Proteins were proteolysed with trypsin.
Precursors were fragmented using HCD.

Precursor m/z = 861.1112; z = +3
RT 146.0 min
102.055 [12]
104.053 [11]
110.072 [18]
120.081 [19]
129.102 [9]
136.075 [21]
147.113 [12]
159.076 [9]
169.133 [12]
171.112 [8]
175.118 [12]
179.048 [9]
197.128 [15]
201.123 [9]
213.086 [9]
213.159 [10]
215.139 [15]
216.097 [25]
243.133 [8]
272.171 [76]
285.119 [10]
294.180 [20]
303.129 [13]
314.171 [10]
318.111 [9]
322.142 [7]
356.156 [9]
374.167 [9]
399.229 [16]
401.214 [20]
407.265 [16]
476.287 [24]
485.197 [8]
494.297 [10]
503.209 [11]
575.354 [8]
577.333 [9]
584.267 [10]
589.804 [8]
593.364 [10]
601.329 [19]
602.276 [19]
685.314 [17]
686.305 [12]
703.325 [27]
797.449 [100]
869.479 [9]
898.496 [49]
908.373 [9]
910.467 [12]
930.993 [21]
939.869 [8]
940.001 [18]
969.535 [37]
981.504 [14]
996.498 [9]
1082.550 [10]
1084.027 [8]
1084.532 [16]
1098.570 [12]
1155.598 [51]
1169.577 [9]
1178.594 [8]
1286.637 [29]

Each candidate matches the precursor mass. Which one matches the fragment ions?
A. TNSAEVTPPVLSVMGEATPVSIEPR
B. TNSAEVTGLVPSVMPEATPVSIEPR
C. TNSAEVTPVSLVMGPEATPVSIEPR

Candidate A.

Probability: 99%
Labelled peaks:
imm. E 102.055
imm. M 104.053
int SA 159.076
int PV-CO 169.133
y1 175.118
int PV 197.128
int VT 201.123
int VL 213.159
int IE-CO 215.139
b2 216.097
int IE 243.133
y2 272.171
b3-H2O 285.119
int PPV 294.180
b3 303.129
int MGE 318.111
b4-H2O 356.156
b4 374.167
y7++ 399.229
y3 401.214
int PPVL 407.265
b5-H2O 485.197
int PPVLS 494.297
b5 503.209
b6-H2O 584.267
int PPVLSV 593.364
y5 601.329
b6 602.276
b7-H2O 685.314
b7 703.325
y7 797.449
y8 898.496
y18-H2O++ 930.993
y18++ 940.001
y9 969.535
b10 996.498
y10 1098.570
y11 1155.598
b12-H2O 1178.594
y12 1286.637